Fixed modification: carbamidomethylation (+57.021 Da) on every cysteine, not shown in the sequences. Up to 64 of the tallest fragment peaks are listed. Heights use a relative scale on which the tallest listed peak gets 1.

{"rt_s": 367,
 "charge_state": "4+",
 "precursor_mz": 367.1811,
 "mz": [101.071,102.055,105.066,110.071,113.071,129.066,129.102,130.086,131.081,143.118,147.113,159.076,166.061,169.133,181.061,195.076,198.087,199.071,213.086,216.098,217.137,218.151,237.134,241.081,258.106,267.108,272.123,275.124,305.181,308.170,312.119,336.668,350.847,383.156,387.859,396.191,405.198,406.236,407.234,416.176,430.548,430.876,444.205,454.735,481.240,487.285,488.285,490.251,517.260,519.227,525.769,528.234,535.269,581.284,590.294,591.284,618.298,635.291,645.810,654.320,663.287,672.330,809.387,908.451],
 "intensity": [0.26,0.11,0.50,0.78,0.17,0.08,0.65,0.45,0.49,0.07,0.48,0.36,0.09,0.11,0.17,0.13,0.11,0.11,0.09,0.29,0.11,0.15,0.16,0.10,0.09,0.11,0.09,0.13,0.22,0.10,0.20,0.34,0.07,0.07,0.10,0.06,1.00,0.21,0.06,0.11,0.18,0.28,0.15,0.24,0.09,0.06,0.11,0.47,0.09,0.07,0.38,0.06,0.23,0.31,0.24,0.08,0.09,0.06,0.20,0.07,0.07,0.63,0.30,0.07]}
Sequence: ASQEAAVHHETSAK - 99%
Modified residues: none | Formula: C60H96N20O23 | Share of listed intensity explained: 74% | Cleavages seen: 11 of 13 | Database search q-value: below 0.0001 | Precursor neutral mass: 1464.695 Da
Peak annotations: 101.071 (Imm-Q); 102.055 (Imm-E); 110.071 (Imm-H); 129.102 (y1-H2O); 130.086 (y1-NH3); 131.081 (a2); 147.113 (y1); 159.076 (b2); 198.087 (int SQ-H2O); 216.098 (int SQ); 218.151 (y2); 237.134 (int VH); 258.106 (int QE); 267.108 (int HE); 272.123 (int EAA); 275.124 (int HH); 305.181 (y3); 308.170 (int AVH); 336.668 (y6^2); 350.847 (y10^3); 396.191 (y7-H2O^2); 405.198 (y7^2); 416.176 (b4); 454.735 (y8^2); 481.240 (y9-H2O^2); 490.251 (y9^2); 517.260 (y5-H2O); 525.769 (y10^2); 535.269 (y5); 581.284 (y11-H2O^2); 590.294 (y11^2); 645.810 (y12-NH3^2); 654.320 (y12^2); 672.330 (y6); 809.387 (y7); 908.451 (y8)

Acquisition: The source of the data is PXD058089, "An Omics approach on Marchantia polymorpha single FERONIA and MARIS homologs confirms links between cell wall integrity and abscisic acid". The sample was obtained from Marchantia polymorpha. The sample: run type: fraction series; material: thallus with rhizoids; pooled conditions: Tak-1, Tak-2, Mpfer-1, Mpmri-1; extract: strong cation exchange fractionation; fraction: SCX fraction 8. Peptides were generated by digestion with trypsin. The peptide ions were fragmented by HCD; the mass spectrometer was Q Exactive Plus.